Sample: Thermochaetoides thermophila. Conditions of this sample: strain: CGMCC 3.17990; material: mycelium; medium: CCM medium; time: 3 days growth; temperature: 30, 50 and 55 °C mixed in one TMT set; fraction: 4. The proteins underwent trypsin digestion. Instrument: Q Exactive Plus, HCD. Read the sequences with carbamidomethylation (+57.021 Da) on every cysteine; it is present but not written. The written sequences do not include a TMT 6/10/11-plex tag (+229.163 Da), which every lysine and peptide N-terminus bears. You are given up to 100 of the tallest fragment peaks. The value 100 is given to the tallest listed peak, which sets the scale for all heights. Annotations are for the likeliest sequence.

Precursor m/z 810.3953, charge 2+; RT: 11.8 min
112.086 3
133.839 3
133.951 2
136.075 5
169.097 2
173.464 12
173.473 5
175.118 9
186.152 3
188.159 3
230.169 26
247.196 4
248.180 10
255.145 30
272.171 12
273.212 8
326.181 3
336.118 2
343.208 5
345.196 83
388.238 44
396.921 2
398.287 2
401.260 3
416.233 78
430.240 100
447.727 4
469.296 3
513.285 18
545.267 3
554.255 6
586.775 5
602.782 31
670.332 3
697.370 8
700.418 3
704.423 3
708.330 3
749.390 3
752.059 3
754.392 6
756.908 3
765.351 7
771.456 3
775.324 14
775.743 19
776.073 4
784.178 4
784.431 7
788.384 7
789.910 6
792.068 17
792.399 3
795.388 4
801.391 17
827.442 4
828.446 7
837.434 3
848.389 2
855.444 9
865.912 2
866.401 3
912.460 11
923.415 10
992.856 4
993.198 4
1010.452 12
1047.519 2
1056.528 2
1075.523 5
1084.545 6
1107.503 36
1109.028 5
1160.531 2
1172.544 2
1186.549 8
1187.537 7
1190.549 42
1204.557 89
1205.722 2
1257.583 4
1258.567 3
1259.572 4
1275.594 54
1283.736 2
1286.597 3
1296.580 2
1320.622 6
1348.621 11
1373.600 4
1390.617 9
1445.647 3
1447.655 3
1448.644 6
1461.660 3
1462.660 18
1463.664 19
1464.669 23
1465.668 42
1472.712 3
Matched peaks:
175.12  y1 +R
272.17  y2 +P
343.21  y3 +A
430.24  y4 +S
545.27  y5 +D
708.33  y6 +Y
765.35  y7 +G
866.40  y8 +T
923.42  y9 +G
1010.45  y10 +S
1107.50  y11 +P
554.26  y11^2
1204.56  y12 +P
602.78  y12^2
1275.59  y13 +A
345.20  b1 +D
416.23  b2 +A
513.29  b3 +P
697.37  b5 +PS
754.39  b6 +G
855.44  b7 +T
912.46  b8 +G
1075.52  b9 +Y
1190.55  b10 +D
1348.62  b12 +SA
255.15  y2-NH3
326.18  y3-NH3
848.39  y8-H2O
1186.55  y12-H2O
1187.54  y12-NH3
1257.58  y13-H2O
1258.57  y13-NH3
837.43  b7-H2O
1172.54  b10-H2O
1259.57  b11-H2O
388.24  a2
827.44  a7
1320.62  a12
801.39  p-H2O^2
169.10  int. AP
336.12  int. GYD
112.09  immonium R-NH3
136.08  immonium Y
230.17  intact tag
Candidate peptides:
  DAPPSGTGYDSAPR [99%]
Elemental formula: C66[13C]4H107N18[15N]O25; Explained intensity: 70%; Bonds covered: 13 of 13; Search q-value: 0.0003; Protein match: RRM domain-containing protein (CTHT_0062190, G0SE27); Protein positions: 292-305; Measured neutral mass: 1618.776 Da; Order taken from the database: none